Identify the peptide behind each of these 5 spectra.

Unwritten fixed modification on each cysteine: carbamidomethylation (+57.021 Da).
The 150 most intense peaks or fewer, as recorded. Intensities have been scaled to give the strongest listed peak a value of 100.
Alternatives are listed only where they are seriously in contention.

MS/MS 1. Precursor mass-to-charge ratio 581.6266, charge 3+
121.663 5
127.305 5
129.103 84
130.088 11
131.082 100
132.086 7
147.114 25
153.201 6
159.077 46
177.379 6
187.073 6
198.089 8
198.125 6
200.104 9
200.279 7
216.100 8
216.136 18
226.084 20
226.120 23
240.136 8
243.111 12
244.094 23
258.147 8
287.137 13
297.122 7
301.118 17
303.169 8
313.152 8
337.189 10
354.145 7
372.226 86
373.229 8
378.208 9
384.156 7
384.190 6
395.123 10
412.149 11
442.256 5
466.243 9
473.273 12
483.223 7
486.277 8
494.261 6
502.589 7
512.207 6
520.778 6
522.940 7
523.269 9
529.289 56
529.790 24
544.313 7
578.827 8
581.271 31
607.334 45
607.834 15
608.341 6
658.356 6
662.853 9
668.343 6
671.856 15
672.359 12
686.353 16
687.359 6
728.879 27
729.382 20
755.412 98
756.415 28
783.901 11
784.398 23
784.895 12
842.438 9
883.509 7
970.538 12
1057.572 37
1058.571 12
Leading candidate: SAQNEGVSSKPNATPQK
How sure: firm, 99%
Modified residues: none; Formula: C71H119N23O28; Intensity explained: 83%; Protein: Nucleosome-remodeling factor subunit NURF301 isoform X1 (LOC113508019, A0A7E5X274); Residues whose order the peaks leave open: S1-A2, P15-Q16
Peaks accounted for: 147.114 y1, 372.226 y3, 473.273 y4, 544.313 y5, 658.356 y6, 755.412 y7, 378.208 y7²⁺, 883.509 y8, 442.256 y8²⁺, 970.538 y9, 1057.572 y10, 529.289 y10²⁺, 578.827 y11²⁺, 607.334 y12²⁺, 671.856 y13²⁺, 728.879 y14²⁺, 159.077 b2, 287.137 b3, 129.103 y1-H2O, 130.088 y1-NH3, 258.147 y2-NH3, 520.778 y10-NH3²⁺, 662.853 y13-H2O²⁺, 783.901 y15-H2O²⁺, 784.398 y15-NH3²⁺, 384.156 b4-NH3, 131.082 a2, 187.073 internal EG, 198.125 internal PQ-CO, 200.104 internal AQ, 216.100 internal NE-CO, 216.136 internal SK, 226.084 internal NE-H2O, 226.120 internal PQ, 243.111 internal QN, 244.094 internal NE, 301.118 internal NEG, 303.169 internal SSK, 384.190 internal PNAT, 132.086 a2 iso1, 373.229 y3 iso1, 529.790 y10²⁺ iso1, 607.834 y12²⁺ iso1, 608.341 y12²⁺ iso2, 672.359 y13²⁺ iso1, 729.382 y14²⁺ iso1, 756.415 y7 iso1, 784.895 y15-NH3²⁺ iso1, 1058.571 y10 iso1

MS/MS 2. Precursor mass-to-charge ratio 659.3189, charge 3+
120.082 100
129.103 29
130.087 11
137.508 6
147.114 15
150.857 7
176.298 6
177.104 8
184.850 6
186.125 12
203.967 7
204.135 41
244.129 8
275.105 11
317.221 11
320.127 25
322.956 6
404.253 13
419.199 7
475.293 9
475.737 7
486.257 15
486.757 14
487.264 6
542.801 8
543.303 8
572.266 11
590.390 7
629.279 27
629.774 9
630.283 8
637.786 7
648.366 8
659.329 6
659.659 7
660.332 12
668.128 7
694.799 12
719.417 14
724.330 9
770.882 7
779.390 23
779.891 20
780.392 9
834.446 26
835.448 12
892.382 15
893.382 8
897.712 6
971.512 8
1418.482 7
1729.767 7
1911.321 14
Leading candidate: DGFVDKDDLHDMLASLGK
How sure: firm, 99%
Modified residues: none; Formula: C85H134N22O30S; Intensity explained: 74%; Protein: Myosin regulatory light chain sqh (LOC113502818, A0A7E5WI08); Residues whose order the peaks leave open: D1-F3, D5-D8
Peaks accounted for: 147.114 y1, 204.135 y2, 317.221 y3, 404.253 y4, 475.293 y5, 719.417 y7, 834.446 y8, 971.512 y9, 486.257 y9²⁺, 542.801 y10²⁺, 779.390 y14²⁺, 320.127 b3, 419.199 b4, 892.382 b8, 629.279 b11²⁺, 694.799 b12²⁺, 129.103 y1-H2O, 130.087 y1-NH3, 186.125 y2-H2O, 770.882 y14-NH3²⁺, 659.329 parent³⁺, 244.129 internal DK, 120.082 imm F, 486.757 y9²⁺ iso1, 543.303 y10²⁺ iso1, 659.659 parent³⁺ iso1, 779.891 y14²⁺ iso1, 780.392 y14²⁺ iso2, 835.448 y8 iso1, 893.382 b8 iso1

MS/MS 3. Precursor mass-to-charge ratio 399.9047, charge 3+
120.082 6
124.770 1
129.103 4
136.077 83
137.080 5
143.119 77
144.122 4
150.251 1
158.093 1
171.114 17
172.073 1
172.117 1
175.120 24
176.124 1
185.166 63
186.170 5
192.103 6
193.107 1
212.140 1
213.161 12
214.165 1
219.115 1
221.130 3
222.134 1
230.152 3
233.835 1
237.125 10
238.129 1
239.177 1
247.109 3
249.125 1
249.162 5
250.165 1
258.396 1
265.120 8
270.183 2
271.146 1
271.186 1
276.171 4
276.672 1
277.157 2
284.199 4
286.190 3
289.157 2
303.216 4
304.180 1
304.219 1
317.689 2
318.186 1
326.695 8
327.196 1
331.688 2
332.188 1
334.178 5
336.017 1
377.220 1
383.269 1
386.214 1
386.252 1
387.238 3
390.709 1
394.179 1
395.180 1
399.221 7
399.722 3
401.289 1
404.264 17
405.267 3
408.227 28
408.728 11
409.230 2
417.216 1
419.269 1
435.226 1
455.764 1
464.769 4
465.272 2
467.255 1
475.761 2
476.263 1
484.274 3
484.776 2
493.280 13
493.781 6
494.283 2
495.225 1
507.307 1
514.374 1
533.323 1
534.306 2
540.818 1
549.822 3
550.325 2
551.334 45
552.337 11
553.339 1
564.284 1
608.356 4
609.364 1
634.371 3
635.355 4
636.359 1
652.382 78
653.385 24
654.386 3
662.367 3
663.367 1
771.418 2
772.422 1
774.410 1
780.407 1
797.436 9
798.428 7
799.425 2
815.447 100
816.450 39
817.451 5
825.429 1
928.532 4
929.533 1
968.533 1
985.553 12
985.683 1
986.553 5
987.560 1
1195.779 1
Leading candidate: VLGIYTFTKR
How sure: firm, 99%
Modified residues: none; Formula: C57H92N14O14; Intensity explained: 92%; Protein: Protein purity of essence (LOC113494523, A0A7E5VK81); Residues whose order the peaks leave open: none
Peaks accounted for: 175.120 y1, 303.216 y2, 404.264 y3, 551.334 y4, 276.171 y4²⁺, 652.382 y5, 326.695 y5²⁺, 815.447 y6, 408.227 y6²⁺, 928.532 y7, 464.769 y7²⁺, 985.553 y8, 493.280 y8²⁺, 549.822 y9²⁺, 213.161 b2, 270.183 b3, 383.269 b4, 158.093 y1-NH3, 286.190 y2-NH3, 386.252 y3-H2O, 387.238 y3-NH3, 533.323 y4-H2O, 534.306 y4-NH3, 634.371 y5-H2O, 635.355 y5-NH3, 317.689 y5-H2O²⁺, 797.436 y6-H2O, 455.764 y7-H2O²⁺, 968.533 y8-NH3, 484.274 y8-H2O²⁺, 540.818 y9-H2O²⁺, 185.166 a2, 143.119 internal LG-CO, 171.114 internal LG, 212.140 internal TK-H2O, 221.130 internal TF-CO, 230.152 internal TK, 237.125 internal YT-CO, 247.109 internal YT-H2O, 249.125 internal TF, 249.162 internal IY-CO, 265.120 internal YT, 277.157 internal IY, 284.199 internal LGI, 334.178 internal GIY, 377.220 internal FTK, 435.226 internal GIYT, 120.082 imm F, 136.077 imm Y, 137.080 imm Y iso1, 144.122 internal LG-CO iso1, 172.117 internal LG iso1, 176.124 y1 iso1, 186.170 a2 iso1, 214.165 b2 iso1, 222.134 internal TF-CO iso1, 238.129 internal YT-CO iso1, 250.165 internal IY-CO iso1, 271.186 b3 iso1, 276.672 y4²⁺ iso1, 304.219 y2 iso1, 327.196 y5²⁺ iso1, 405.267 y3 iso1, 408.728 y6²⁺ iso1, 409.230 y6²⁺ iso2, 465.272 y7²⁺ iso1, 484.776 y8-H2O²⁺ iso1, 493.781 y8²⁺ iso1, 494.283 y8²⁺ iso2, 550.325 y9²⁺ iso1, 552.337 y4 iso1, 553.339 y4 iso2, 636.359 y5-NH3 iso1, 653.385 y5 iso1, 654.386 y5 iso2, 816.450 y6 iso1, 817.451 y6 iso2, 929.533 y7 iso1, 986.553 y8 iso1, 987.560 y8 iso2

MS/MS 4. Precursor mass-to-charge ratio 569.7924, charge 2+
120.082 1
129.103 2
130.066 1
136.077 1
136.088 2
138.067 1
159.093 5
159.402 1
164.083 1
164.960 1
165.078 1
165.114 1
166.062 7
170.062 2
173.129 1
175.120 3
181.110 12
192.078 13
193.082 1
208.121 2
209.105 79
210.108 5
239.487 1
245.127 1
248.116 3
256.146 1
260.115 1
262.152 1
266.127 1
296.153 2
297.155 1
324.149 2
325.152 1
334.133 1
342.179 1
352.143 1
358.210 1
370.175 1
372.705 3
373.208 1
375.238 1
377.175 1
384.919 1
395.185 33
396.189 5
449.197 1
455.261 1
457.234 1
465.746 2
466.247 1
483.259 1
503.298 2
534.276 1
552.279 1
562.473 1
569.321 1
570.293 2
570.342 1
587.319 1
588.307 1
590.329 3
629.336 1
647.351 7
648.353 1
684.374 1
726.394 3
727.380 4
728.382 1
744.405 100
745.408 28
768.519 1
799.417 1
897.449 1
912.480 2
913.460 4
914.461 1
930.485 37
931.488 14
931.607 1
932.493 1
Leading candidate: AHWPGSGALSR
How sure: firm, 99%
Modified residues: none; Formula: C50H75N17O14; Intensity explained: 87%; Protein: WD repeat-containing protein 26 (LOC113497806, A0A7E5VZ16); Residues whose order the peaks leave open: G7-A8
Peaks accounted for: 175.120 y1, 262.152 y2, 375.238 y3, 503.298 y5, 590.329 y6, 647.351 y7, 744.405 y8, 372.705 y8²⁺, 930.485 y9, 465.746 y9²⁺, 534.276 y10²⁺, 209.105 b2, 395.185 b3, 245.127 y2-NH3, 358.210 y3-NH3, 629.336 y7-H2O, 726.394 y8-H2O, 727.380 y8-NH3, 912.480 y9-H2O, 913.460 y9-NH3, 457.234 y9-NH3²⁺, 377.175 b3-H2O, 266.127 b5-H2O²⁺, 181.110 a2, 296.153 internal HW-CO, 324.149 internal HW, 370.175 internal PGSGA, 483.259 internal PGSGAL, 159.093 imm W, 210.108 b2 iso1, 297.155 internal HW-CO iso1, 325.152 internal HW iso1, 373.208 y8²⁺ iso1, 396.189 b3 iso1, 466.247 y9²⁺ iso1, 648.353 y7 iso1, 728.382 y8-NH3 iso1, 745.408 y8 iso1, 914.461 y9-NH3 iso1, 931.488 y9 iso1, 932.493 y9 iso2

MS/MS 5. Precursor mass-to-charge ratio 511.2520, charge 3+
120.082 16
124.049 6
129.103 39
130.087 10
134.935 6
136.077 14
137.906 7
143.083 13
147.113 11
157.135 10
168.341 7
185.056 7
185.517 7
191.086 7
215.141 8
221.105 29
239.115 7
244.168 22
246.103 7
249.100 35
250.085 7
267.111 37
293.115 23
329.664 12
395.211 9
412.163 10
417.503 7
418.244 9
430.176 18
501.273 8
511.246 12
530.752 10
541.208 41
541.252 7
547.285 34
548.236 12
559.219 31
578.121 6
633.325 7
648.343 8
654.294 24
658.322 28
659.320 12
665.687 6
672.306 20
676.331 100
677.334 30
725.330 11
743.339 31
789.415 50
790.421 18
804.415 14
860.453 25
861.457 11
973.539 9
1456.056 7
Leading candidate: EHYELAIEERDK
How sure: firm, 99%
Modified residues: none; Formula: C66H102N18O24; Intensity explained: 74%; Protein: Unconventional myosin-Va isoform X1 (LOC113499869, A0A7E5W6V9); Residues whose order the peaks leave open: E1-H2, R10-D11
Peaks accounted for: 147.113 y1, 418.244 y3, 547.285 y4, 676.331 y5, 789.415 y6, 395.211 y6²⁺, 860.453 y7, 973.539 y8, 633.325 y10²⁺, 267.111 b2, 430.176 b3, 559.219 b4, 672.306 b5, 743.339 b6, 129.103 y1-H2O, 130.087 y1-NH3, 658.322 y5-H2O, 329.664 y5-H2O²⁺, 249.100 b2-H2O, 412.163 b3-H2O, 541.208 b4-H2O, 654.294 b5-H2O, 725.330 b6-H2O, 239.115 a2, 293.115 internal YE, 136.077 imm Y, 659.320 y5-H2O iso1, 677.334 y5 iso1, 790.421 y6 iso1, 861.457 y7 iso1

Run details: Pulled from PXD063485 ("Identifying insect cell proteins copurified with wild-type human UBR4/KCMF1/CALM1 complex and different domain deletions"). Sample organism: Trichoplusia ni. Recorded for this sample: strain: High Five cells; material: purified recombinant human UBR4/KCMF1/CALM1 complex with copurified insect proteins; extract: HisTrap affinity and size-exclusion purification. The sample was digested using trypsin. Instrument used: Orbitrap Exploris 480. Fragmentation used: HCD.